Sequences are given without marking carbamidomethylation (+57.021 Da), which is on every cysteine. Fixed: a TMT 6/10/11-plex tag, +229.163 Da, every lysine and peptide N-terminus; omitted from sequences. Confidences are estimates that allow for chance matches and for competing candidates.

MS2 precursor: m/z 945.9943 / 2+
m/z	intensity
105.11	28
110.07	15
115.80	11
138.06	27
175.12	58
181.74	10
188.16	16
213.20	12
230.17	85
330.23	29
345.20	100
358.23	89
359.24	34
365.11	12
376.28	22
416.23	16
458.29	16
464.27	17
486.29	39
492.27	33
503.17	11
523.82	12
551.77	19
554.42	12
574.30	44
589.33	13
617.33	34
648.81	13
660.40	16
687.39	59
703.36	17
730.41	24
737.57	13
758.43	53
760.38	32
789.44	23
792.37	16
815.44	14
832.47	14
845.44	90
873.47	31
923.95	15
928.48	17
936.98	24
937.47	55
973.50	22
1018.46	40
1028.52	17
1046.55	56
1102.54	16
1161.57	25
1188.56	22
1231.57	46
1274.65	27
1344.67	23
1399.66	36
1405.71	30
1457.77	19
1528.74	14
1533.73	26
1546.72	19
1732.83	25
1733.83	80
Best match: QQMLDQEELLASTR
Match probability: 0.99
Runners-up: -
Mods: only the fixed ones
Monoisotopic mass: 1889.9720 Da
Mass error: +1.1 ppm
Bond coverage: 11 of 13
Source protein: Kinesin-like protein (KIF5C, A0A8V0Y2L6)
Residues: 447-460
Species: Gallus gallus
Residues the ladder does not order: A11-T13
Peak labels: 175.12 (y1) | 660.40 (y6) | 789.44 (y7) | 1046.55 (y9) | 1161.57 (y10) | 1274.65 (y11) | 1405.71 (y12) | 703.36 (y12++) | 1533.73 (y13) | 358.23 (b1) | 486.29 (b2) | 617.33 (b3) | 730.41 (b4) | 845.44 (b5) | 973.50 (b6) | 1102.54 (b7) | 1231.57 (b8) | 1344.67 (b9) | 1457.77 (b10) | 416.23 (y4-H2O) | 1028.52 (y9-H2O) | 330.23 (a1) | 458.29 (a2) | 589.33 (a3) | 936.98 (parent-H2O++) | 937.47 (parent-NH3++) | 230.17 (whole tag)

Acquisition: Species of origin: Gallus gallus. Recorded for this sample: strain: specific-pathogen-free chicken; material: bursa of Fabricius; fraction: 5. Proteolysis was carried out with trypsin. Fragmentation by HCD; spectra measured on Q Exactive Plus.